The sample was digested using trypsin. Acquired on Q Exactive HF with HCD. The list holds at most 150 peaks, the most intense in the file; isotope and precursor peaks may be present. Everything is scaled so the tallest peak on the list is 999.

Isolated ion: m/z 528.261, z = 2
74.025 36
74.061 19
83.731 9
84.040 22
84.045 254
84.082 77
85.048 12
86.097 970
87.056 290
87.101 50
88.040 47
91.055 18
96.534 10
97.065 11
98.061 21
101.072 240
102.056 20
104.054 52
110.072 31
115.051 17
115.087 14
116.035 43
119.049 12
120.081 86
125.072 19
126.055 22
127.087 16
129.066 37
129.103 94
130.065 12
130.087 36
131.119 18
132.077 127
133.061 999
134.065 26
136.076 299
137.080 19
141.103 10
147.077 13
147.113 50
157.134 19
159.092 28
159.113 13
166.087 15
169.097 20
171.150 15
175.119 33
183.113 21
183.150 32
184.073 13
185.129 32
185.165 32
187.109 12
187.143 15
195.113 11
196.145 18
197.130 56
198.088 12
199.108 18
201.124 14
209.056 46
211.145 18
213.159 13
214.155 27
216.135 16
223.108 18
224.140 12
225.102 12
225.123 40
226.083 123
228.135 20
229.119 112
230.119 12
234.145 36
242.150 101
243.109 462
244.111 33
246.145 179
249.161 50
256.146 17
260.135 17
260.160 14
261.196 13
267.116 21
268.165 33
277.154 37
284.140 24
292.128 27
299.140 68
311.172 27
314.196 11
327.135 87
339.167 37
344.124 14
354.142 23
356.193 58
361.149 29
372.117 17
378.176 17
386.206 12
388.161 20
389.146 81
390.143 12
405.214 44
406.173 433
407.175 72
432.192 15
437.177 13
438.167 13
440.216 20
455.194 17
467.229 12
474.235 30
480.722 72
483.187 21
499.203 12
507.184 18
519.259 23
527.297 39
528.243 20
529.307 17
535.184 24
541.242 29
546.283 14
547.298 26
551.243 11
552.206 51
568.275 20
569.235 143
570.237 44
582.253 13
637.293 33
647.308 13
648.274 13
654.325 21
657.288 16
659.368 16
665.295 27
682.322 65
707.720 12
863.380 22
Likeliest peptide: NQYYLQLN, probability 99%
Modifications: none | Monoisotopic mass: 1054.5084 Da | Observed mass: 1054.507 Da | Termini: one end was not made by the enzyme
What each peak is: imm Q-NH3 at 84.045, imm Q-NH3 13C at 85.048, imm L/I at 86.097, a1 at 87.056, imm L/I 13C at 87.101, imm Q at 101.072, y1-H2O at 115.051, y1-NH3 at 116.035, y1 at 133.061, y1 13C at 134.065, imm Y at 136.076, imm Y 13C at 137.080, int. LQ-CO at 214.155, b2-H2O at 225.102, b2-NH3 at 226.083, y2-H2O at 228.135, y2-NH3 at 229.119, int. LQ at 242.150, b2 at 243.109, b2 13C at 244.111, y2 at 246.145, int. YL-CO at 249.161, int. YL at 277.154, int. QY at 292.128, int. YY-CO at 299.140, int. YY at 327.135, y3-H2O at 356.193, a3 at 378.176, b3-H2O at 388.161, b3-NH3 at 389.146, int. YLQ at 405.214, b3 at 406.173, b3 13C at 407.175, int. YYL at 440.216, int. QYY at 455.194, p-H2O++ at 519.259, a4 at 541.242, b4-NH3 at 552.206, int. QYYL at 568.275, b4 at 569.235, b4 13C at 570.237, a5 at 654.325, b5-NH3 at 665.295, b5 at 682.322